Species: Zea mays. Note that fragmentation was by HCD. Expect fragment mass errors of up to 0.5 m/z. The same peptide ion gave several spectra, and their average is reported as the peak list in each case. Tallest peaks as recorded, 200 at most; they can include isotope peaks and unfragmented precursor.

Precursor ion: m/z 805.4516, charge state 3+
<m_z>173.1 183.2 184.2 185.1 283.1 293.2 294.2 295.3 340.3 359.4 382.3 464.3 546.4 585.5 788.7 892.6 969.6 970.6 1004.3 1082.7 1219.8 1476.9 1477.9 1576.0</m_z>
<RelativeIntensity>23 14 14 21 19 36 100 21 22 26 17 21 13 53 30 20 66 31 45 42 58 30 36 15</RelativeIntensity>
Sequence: NPVVASASLVSGIHLAQANPEIVK
ID confidence: 0.90
PTMs: none
Calculated monoisotopic mass: 2413.3329 Da
Share of listed intensity explained: 70%
Order not fixed by the main ion series: N1-L9, S11-I13, A16-N19, P20-E21, I22-K24
Ions assigned:
| m/z | ion |
|---|---|
| 359.4 | y3 +IVK |
| 585.5 | y5 +PE |
| 969.6 | y9 |
| 1082.7 | y10 +L |
| 1219.8 | y11 +H |
| 1476.9 | y14 +SGI |
| 1576.0 | y15 +V |
| 788.7 | y15²⁺ |
| 294.2 | b3-NH3 |
| 283.1 | a3 |
| 382.3 | a4 |
| 293.2 | y5²⁺ or b3-H2O |
| 464.3 | y13³⁺ or b5-NH3 |
| 970.6 | y9+i |